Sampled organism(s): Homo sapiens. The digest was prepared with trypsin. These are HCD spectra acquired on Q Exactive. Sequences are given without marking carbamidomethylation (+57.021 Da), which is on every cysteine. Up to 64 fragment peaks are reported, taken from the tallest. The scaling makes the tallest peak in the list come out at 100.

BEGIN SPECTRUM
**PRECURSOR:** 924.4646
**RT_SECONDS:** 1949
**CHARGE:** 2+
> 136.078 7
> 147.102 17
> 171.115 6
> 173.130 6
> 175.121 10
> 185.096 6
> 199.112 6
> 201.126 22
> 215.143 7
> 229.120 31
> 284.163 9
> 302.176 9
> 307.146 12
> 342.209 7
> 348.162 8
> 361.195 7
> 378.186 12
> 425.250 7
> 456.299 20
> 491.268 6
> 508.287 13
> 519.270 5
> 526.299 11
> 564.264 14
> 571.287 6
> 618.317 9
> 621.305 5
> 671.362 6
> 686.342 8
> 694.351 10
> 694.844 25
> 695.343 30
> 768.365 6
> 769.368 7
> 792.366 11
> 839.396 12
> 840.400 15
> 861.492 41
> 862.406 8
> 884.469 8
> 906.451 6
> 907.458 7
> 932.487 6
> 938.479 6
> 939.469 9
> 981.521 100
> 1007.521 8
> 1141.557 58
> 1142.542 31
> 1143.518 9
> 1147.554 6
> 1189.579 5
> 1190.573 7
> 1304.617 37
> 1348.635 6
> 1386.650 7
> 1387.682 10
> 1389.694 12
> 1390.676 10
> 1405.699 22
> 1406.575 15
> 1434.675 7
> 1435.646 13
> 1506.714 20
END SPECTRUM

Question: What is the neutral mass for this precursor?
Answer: 1846.915 Da = 2 × (m/z − 1.00728).

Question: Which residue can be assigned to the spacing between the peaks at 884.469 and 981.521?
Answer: With a residue mass of 97.053, proline (P) matches the gap of 97.052.

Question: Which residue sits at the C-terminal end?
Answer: Arginine, symbol R.

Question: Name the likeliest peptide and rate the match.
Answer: EVITTYCPANNEPIAR (confident, 99%)

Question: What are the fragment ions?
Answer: 175.121 (y1), 456.299 (y4), 884.469 (y8), 981.521 (y9), 491.268 (y9^2+), 1141.557 (y10), 571.287 (y10^2+), 1304.617 (y11), 1506.714 (y13), 229.120 (b2), 342.209 (b3), 425.250 (b4-H2O), 526.299 (b5-H2O), 201.126 (a2), 136.078 (imm. Y)

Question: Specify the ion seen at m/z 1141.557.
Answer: You are looking at y10 at m/z 1141.557, which corresponds to the last 10 residues (CPANNEPIAR), charge 1+.